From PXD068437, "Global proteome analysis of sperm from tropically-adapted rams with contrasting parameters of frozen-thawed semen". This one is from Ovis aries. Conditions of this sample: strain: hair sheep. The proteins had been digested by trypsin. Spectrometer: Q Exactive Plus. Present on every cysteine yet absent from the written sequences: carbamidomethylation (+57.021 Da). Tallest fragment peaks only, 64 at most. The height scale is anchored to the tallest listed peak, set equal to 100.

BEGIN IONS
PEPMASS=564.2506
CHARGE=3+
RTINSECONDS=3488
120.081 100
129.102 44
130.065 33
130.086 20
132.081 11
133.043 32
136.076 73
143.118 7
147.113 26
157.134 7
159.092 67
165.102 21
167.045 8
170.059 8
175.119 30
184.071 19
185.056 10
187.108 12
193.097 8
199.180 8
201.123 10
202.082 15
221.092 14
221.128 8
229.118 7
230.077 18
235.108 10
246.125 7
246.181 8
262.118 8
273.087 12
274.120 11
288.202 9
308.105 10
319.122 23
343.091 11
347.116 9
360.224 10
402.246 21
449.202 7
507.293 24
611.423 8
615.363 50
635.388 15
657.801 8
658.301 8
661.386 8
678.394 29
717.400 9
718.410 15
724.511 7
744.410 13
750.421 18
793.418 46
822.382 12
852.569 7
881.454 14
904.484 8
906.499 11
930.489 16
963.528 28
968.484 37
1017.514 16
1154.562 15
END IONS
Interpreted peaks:
120.081: imm F
159.092: imm W
129.102: y1-H2O
968.484: y8
133.043: imm C(cam)
147.113: y1
507.293: y4
130.086: y1-NH3
230.077: b2
750.421: y6
635.388: y5
202.082: a2
1154.562: y9
881.454: y7
360.224: y3
246.181: y2
658.301: y10(2+) 13C
657.801: y10(2+)
Top candidate: NDFCWSMDKFNVK
P(correct): 99%
Share of listed intensity explained: 40%
Cleavages seen: 11 of 12
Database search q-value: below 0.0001
Observed mass: 1689.730 Da